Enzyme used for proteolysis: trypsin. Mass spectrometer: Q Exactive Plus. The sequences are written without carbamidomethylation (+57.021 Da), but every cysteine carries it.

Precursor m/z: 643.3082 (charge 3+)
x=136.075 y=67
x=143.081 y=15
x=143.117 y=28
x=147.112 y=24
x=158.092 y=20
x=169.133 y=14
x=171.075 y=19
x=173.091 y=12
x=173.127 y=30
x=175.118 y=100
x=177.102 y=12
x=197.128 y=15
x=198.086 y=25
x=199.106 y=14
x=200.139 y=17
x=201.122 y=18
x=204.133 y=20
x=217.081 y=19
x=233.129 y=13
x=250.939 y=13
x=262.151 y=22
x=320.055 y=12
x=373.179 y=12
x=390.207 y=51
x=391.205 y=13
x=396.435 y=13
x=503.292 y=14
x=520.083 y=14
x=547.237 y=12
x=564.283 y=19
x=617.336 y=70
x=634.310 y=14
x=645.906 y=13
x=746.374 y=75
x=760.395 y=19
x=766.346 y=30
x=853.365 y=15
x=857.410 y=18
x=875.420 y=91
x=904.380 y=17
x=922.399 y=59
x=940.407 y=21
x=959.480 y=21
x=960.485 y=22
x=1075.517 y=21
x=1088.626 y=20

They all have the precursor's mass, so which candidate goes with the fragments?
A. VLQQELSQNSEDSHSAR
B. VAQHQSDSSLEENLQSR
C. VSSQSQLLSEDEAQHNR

B (VAQHQSDSSLEENLQSR).

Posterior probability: 99%
Assignments: 143.12 -> a2; 158.09 -> y1-NH3; 173.13 -> internal-SL-CO; 175.12 -> y1; 201.12 -> internal-SL; 262.15 -> y2; 373.18 -> y3-NH3; 390.21 -> y3; 503.29 -> y4; 564.28 -> b5; 617.34 -> y5; 746.37 -> y6; 766.35 -> b7; 853.37 -> b8; 857.41 -> y7-H2O; 875.42 -> y7; 922.40 -> b9-H2O; 940.41 -> b9; 1075.52 -> y9